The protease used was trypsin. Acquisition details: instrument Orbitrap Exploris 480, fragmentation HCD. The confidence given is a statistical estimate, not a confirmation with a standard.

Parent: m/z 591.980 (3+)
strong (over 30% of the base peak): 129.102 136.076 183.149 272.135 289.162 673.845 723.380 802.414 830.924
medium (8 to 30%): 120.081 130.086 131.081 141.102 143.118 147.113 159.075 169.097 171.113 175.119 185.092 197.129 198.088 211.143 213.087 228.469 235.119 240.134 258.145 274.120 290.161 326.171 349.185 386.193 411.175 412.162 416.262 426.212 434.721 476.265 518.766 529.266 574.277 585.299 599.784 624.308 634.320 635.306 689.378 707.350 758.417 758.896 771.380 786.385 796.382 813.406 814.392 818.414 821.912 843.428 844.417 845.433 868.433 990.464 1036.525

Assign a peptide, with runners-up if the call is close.
LGSAVVTRGDECGLALGR
Probability correct: 99%

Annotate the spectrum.
m/z 143.118: a2
m/z 171.113: b2
m/z 175.119: y1
m/z 240.134: b3-H2O
m/z 258.145: b3
m/z 274.120: int(CGL)
m/z 416.262: y4
m/z 624.308: y12++
m/z 673.845: y13++
m/z 689.378: y7
m/z 723.380: y14++
m/z 758.896: y15++
m/z 802.414: y16++
m/z 818.414: y8
m/z 821.912: y17-H2O++
m/z 830.924: y17++
m/z 990.464: y10
Likely interfering peptide: QYHPVVHPLDLKYDPDPAPHMENLK, charge 5, m/z 591.50; its peaks: y1 147.113, y5 634.320, y6 771.380, y7 868.433, y9 1036.525